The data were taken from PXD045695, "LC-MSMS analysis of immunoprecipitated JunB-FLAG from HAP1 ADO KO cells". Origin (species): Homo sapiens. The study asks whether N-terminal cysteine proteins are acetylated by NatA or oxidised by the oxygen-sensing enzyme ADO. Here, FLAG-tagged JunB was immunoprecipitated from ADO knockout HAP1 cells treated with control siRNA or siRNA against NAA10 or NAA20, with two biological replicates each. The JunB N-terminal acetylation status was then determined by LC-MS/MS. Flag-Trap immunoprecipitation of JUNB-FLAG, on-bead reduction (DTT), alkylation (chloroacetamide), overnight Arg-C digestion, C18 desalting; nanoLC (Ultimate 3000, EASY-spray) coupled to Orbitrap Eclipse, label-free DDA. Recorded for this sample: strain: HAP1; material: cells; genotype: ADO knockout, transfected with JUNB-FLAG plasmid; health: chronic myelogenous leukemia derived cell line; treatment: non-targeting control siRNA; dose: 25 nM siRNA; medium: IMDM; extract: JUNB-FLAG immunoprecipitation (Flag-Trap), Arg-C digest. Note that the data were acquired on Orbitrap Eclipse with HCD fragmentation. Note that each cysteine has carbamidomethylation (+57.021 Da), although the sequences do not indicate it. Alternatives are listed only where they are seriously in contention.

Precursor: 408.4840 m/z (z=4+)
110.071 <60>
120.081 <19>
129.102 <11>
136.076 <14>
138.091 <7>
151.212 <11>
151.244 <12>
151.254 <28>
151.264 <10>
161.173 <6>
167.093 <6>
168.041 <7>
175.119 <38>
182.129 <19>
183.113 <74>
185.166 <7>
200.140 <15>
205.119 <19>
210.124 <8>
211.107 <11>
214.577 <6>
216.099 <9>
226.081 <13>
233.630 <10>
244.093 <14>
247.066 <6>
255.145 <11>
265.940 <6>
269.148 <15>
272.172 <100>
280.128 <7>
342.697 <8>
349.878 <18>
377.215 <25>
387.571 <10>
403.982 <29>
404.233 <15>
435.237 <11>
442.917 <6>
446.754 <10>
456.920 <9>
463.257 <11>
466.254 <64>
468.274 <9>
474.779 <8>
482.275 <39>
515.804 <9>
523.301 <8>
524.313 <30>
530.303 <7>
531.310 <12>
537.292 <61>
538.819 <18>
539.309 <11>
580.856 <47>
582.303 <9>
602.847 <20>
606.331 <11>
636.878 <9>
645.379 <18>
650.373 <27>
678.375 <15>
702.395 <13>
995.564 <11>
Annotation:
y1 +R: 175.119
y2 +P: 272.172
y3++ +H: 205.119
y4 +G: 466.254
y4++: 233.630
y5 +A: 537.292
y5++: 269.148
y6 +L: 650.373
y9++ +RAA: 474.779
y10++ +V: 524.313
y10+++: 349.878
y11++ +L: 580.856
y11+++: 387.571
y12++ +E: 645.379
y13++ +N: 702.395
y2-NH3: 255.145
y10-NH3++: 515.804
b2-H2O: 210.124
b2-NH3: 211.107
b8-H2O++: 446.754
b9-H2O++: 482.275
b10-H2O++: 538.819
b10-NH3++: 539.309
b12-H2O++: 602.847
a2: 200.140
parent-H2O++++: 403.982
parent-NH3++++: 404.233
int(NE-CO): 216.099
int(NE-H2O): 226.081
int(NE): 244.093
imm(H): 110.071
Proposed peptide: QVNELVRAALAGHPR - 99%
Modified residues: none; Precursor mass error: +0.4 ppm; Explained intensity: 65%; Bond coverage: 11 of 14; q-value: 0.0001; Protein match: Platelet-activating factor acetylhydrolase IB subunit alpha1 (PAFAH1B3, Q15102); Neutral mass: 1629.907 Da; Residues the ladder does not order: Q1-V2, R7-A9